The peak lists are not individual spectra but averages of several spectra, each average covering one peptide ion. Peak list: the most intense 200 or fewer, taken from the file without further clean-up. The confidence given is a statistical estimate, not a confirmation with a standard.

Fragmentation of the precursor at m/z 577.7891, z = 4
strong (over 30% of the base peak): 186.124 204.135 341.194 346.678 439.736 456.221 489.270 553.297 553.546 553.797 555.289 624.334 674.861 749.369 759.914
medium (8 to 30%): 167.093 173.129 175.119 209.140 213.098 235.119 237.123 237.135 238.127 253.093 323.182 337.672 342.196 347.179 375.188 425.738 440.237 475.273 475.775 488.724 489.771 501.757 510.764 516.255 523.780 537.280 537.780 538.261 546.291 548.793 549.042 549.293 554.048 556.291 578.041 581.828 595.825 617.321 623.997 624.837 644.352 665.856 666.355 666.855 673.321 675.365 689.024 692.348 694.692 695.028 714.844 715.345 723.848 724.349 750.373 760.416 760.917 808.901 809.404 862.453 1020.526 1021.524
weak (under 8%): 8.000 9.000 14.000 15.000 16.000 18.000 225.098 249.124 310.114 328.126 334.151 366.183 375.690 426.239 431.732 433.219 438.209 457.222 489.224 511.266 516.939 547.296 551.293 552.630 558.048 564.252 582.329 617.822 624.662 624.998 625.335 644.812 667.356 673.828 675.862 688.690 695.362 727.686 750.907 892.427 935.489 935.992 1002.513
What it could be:
  FERTKPH[Phospho]VNVGTIGHVDHGK: confident
Modified residues: phosphorylation on H7
Bond coverage: 12 of 19
Annotation: 204.135 y2, 341.194 y3, 456.221 y4, 555.289 y5, 692.348 y6, 346.678 y6^2, 749.369 y7, 375.188 y7^2, 862.453 y8, 431.732 y8^2, 1020.526 y10, 510.764 y10^2, 617.321 y12^2, 433.219 b3, 488.724 b7^2, 538.261 b8^2, 644.812 b10^2, 673.321 b11^2, 723.848 b12^2, 808.901 b14^2, 186.124 y2-H2O, 323.182 y3-H2O, 438.209 y4-H2O, 537.280 y5-H2O, 337.672 y6-H2O^2, 366.183 y7-H2O^2, 1002.513 y10-H2O, 501.757 y10-H2O^2, 551.293 y11-H2O^2, 516.255 b4-H2O, 644.352 b5-H2O, 714.844 b12-H2O^2, 249.124 a2, 553.297 parent-H3PO4^4, 209.140 internal-HV-CO, 225.098 internal-DH-CO, 237.135 internal-HV, 253.093 internal-DH, 310.114 internal-DHG, 489.224 internal-HVDH, 342.196 y3 isotope, 347.179 y6^2 isotope, 375.690 y7^2 isotope, 457.222 y4 isotope, 511.266 y10^2 isotope, 553.546 parent-H3PO4^4 isotope, 553.797 parent-H3PO4^4 2nd isotope, 554.048 parent-H3PO4^4 3rd isotope, 556.291 y5 isotope, 617.822 y12^2 isotope, 673.828 b11^2 isotope, 715.345 b12-H2O^2 isotope, 724.349 b12^2 isotope, 750.373 y7 isotope, 809.404 b14^2 isotope, 1021.524 y10 isotope

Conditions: Organism: Escherichia coli. For these spectra the fragmentation method was HCD.